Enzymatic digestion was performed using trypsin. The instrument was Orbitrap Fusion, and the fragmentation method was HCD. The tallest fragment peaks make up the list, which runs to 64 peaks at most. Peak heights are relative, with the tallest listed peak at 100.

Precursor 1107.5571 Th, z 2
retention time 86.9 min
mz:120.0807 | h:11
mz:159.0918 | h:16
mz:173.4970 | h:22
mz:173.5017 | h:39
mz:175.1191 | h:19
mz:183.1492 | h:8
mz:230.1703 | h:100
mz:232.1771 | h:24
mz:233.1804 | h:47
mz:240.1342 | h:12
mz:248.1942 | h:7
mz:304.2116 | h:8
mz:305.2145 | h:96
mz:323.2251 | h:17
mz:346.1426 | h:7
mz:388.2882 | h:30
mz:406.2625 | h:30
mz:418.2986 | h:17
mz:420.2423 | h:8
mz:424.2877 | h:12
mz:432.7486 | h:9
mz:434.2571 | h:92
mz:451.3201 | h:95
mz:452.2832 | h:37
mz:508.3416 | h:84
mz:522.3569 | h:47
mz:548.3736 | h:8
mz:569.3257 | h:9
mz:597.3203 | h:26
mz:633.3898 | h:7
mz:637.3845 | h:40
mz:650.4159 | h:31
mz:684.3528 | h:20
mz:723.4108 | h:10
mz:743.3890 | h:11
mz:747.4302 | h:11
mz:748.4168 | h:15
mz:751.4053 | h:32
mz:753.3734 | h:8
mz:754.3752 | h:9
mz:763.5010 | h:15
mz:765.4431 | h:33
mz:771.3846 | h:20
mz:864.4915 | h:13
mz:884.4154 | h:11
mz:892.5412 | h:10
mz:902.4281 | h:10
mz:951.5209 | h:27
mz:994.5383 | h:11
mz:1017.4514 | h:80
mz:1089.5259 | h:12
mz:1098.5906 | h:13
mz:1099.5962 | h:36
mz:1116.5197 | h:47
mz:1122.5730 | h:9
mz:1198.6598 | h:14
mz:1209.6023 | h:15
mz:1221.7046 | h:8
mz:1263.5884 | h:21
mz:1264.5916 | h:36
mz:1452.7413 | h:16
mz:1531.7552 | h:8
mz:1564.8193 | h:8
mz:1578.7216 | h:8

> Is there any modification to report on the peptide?
Yes, list a TMTpro tag on the N-terminus and a TMTpro tag on K13.

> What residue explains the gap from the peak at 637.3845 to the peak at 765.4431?
Delta = 128.0586; match: glutamine (Q) (residue mass 128.0586).

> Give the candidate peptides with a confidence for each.
  (+304.21)-EYSSMDVFWQEGK(+304.21) | 99%

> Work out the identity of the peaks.
| m/z | ion |
|---|---|
| 451.3201 | y1 |
| 508.3416 | y2 |
| 637.3845 | y3 |
| 765.4431 | y4 |
| 951.5209 | y5 |
| 1098.5906 | y6 |
| 434.2571 | b1 |
| 597.3203 | b2 |
| 684.3528 | b3 |
| 771.3846 | b4 |
| 902.4281 | b5 |
| 1017.4514 | b6 |
| 1116.5197 | b7 |
| 1263.5884 | b8 |
| 747.4302 | y4-H2O |
| 748.4168 | y4-NH3 |
| 753.3734 | b4-H2O |
| 884.4154 | b5-H2O |
| 406.2625 | a1 |
| 569.3257 | a2 |
| 743.3890 | a4 |
| 346.1426 | MDV internal |
| 120.0807 | F immonium |
| 159.0918 | W immonium |
| 305.2145 | tag ion |
Probable co-eluting peptide: (+304.21)-FGGGQLEESLELQAK(+304.21), 2+, precursor 1107.61. Ions: y2 522.3569, y3 650.4159, b5 751.4053, y4 763.5010, b6 864.4915, y5 892.5412, b8 1122.5730, b9 1209.6023, y8 1221.7046, b12 1564.8193